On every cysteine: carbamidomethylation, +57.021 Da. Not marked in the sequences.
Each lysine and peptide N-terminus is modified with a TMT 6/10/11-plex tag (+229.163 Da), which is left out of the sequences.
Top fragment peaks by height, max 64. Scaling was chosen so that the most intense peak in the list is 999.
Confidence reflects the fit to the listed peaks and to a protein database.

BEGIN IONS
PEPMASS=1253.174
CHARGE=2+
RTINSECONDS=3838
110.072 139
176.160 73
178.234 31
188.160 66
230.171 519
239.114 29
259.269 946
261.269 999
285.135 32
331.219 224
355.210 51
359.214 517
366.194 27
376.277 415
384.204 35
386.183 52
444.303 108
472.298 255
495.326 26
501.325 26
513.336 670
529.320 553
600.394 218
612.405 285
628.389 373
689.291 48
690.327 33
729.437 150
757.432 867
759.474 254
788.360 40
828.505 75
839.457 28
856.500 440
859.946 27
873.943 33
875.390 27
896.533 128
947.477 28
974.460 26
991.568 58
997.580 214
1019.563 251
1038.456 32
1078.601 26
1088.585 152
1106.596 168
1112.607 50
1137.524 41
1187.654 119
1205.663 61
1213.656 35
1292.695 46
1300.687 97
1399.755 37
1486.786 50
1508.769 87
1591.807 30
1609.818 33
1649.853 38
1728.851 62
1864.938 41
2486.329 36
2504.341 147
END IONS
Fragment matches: 376.277 y1 | 513.336 y2 | 612.405 y3 | 759.474 y4 | 896.533 y5 | 997.580 y6 | 1112.607 y7 | 1213.656 y8 | 1300.687 y9 | 1399.755 y10 | 1486.786 y11 | 1649.853 y12 | 359.214 b1 | 472.298 b2 | 529.320 b3 | 628.389 b4 | 757.432 b5 | 856.500 b6 | 1019.563 b7 | 1106.596 b8 | 1205.663 b9 | 1292.695 b10 | 1508.769 b12 | 1609.818 b13 | 873.943 b14 2+ | 947.477 b15 2+ | 495.326 y2-H2O | 1088.585 b8-H2O | 1187.654 b9-H2O | 1591.807 b13-H2O | 331.219 a1 | 444.303 a2 | 501.325 a3 | 600.394 a4 | 729.437 a5 | 828.505 a6 | 991.568 a7 | 1078.601 a8 | 239.114 internal TH | 285.135 internal HF | 384.204 internal HFV | 386.183 internal THF | 110.072 Imm-H | 230.171 intact tag
Possible sequences:
* ELGVEVYSVSTDTHFVHK, secure, 99%
PTMs: only the fixed ones; Formula: C108[13C]8H179N25[15N]2O34; Matched intensity: 74%; Backbone bonds with an ion: 17 of 17; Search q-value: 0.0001; Organism: Bacillus subtilis; Neutral mass: 2504.333 Da

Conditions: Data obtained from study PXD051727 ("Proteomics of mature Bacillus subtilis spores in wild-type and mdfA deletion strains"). Species sampled: Bacillus subtilis PY79. The sample: strain: PY79; material: mature spores; extract: high pH reversed-phase peptide fraction; fraction: 4. The protein sample was treated with trypsin for digestion. Instrument: Orbitrap Fusion.